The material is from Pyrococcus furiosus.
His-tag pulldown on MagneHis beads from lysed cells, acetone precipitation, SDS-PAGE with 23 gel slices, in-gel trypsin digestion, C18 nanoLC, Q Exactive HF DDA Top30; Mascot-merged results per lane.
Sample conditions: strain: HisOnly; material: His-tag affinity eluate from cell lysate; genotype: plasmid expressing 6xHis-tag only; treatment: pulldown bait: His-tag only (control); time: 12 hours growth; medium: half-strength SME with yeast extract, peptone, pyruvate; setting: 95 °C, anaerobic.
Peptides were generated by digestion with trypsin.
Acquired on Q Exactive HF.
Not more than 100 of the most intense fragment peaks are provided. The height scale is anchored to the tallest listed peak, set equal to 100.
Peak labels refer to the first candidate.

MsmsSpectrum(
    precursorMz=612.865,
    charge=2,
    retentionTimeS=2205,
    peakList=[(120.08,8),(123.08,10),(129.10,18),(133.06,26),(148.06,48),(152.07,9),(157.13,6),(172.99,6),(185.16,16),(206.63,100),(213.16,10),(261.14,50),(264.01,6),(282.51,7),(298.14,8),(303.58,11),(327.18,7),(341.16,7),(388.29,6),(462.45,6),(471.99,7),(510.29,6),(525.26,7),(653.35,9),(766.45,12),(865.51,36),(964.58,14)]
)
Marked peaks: 148.06 -> y1, 261.14 -> y2, 298.14 -> internal PEA, 510.29 -> internal PEAIV, 653.35 -> b6, 766.45 -> b7, 865.51 -> b8, 964.58 -> b9
Suggested sequence: IKNPEAIVVLE - almost certain, 99%
PTMs: none | Theoretical neutral mass: 1223.7125 Da | Explained intensity: 40% | Residues whose order the peaks leave open: I1-A6